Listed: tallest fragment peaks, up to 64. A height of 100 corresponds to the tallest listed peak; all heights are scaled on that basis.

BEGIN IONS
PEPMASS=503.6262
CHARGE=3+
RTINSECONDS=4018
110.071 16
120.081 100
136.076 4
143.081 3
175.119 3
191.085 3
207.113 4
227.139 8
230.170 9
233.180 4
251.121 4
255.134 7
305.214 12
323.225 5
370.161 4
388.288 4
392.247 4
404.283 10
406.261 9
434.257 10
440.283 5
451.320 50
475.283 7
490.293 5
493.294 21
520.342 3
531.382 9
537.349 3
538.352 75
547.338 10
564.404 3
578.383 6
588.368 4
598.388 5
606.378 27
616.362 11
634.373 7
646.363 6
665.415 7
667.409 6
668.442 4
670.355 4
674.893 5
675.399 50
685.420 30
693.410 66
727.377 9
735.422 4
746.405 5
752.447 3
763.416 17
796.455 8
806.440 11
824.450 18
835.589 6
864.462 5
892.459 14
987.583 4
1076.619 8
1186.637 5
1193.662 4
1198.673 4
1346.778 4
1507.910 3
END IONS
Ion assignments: F immonium (120.08) | intact tag (305.21) | b1+ (406.26) | y1+ (451.32) | b2-H2O+ (475.28) | b2+ (493.29) | y2-H2O+ (520.34) | y2+ (538.35) | a3+ (578.38) | b3-H2O+ (588.37) | b3+ (606.38) | a4+ (665.42) | y3-H2O+ (667.41) | b4-H2O+ (675.40) | y3+ (685.42) | b4+ (693.41) | a5+ (796.46) | b5-H2O+ (806.44) | b5+ (824.45)
Ranking:
1) (+304.21)-TSLSMFSK(+304.21)	0.99
Precursor error: +0.1 ppm; Bond coverage: 7 of 7; Neutral mass: 1507.857 Da

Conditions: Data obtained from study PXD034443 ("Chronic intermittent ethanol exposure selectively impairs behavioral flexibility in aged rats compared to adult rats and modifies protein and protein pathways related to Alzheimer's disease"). The sample was taken from Rattus norvegicus. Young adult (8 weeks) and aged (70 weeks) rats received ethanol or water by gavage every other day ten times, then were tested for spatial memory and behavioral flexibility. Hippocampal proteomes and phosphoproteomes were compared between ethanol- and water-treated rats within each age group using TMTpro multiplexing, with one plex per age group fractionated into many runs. Recorded for this sample: material: hippocampus; time: young adult (8 weeks old at start); tmt mix: ethanol gavage and water gavage rats; fraction: 19. Digestion was done with trypsin. The mass spectrometer used for acquisition was Q Exactive HF.